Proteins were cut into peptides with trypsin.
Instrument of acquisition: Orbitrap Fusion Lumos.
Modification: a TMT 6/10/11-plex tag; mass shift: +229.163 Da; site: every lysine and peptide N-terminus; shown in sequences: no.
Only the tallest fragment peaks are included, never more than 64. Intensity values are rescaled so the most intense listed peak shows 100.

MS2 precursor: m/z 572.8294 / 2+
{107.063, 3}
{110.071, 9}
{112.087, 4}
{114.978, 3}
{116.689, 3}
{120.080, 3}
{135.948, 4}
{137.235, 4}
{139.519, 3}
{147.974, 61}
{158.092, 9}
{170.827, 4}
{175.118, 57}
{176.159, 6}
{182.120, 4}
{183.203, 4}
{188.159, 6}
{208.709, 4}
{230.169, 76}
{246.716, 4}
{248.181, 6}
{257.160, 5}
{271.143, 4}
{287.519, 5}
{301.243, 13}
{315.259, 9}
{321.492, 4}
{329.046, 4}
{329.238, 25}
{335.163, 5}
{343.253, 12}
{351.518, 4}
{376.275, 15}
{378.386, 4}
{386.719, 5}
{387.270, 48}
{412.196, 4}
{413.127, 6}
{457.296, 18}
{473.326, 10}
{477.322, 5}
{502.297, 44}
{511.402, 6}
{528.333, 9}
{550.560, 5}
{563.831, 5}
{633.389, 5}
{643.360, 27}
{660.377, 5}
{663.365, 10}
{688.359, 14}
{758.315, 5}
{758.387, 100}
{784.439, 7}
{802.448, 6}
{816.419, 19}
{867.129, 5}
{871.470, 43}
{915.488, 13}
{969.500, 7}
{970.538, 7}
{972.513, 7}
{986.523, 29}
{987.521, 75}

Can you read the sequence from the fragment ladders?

The neutral mass calculated from the precursor m/z 572.8294 and charge 2+ is 1143.644 Da.

y series, read from the C-terminus, starting from water plus a proton (19.018):
y1 175.118: +156.100 = R
y3 387.270: +212.152 = a gap that may be L/I + V (this step gives no order)
y4 502.297: +115.027 = D
y? 688.359: +186.062 = a gap that may be W, or A + D, or E + G (this step gives no order)
y? 816.419: +128.060 = Q
Whole peptide (MH+) minus the last y ion: 328.23 = V with the terminal +229.16

b ladder, read from the N-terminal end, beginning with a proton (1.007):
b1 329.238: +328.231 = V with the terminal +229.16
b2 457.296: +128.058 = Q
b3 528.333: +71.037 = A
b4 643.360: +115.027 = D
b5 758.387: +115.027 = D
b6 871.470: +113.083 = L/I
b7 970.538: +99.068 = V
Between the last b ion and the whole peptide (MH+ - H2O): 156.10 = R

VQADDLVR matches; calculated mass 1143.645 Da. The ladders do not distinguish L from I.

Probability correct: 0.99
Marked peaks:
  112.087 R-17 immonium
  158.092 y1-17
  175.118 y1
  230.169 tag ion
  257.160 y2-17
  301.243 a1
  329.238 b1
  387.270 y3
  457.296 b2
  502.297 y4
  528.333 b3
  643.360 b4
  688.359 y6
  758.387 b5
  816.419 y7
  871.470 b6
  970.538 b7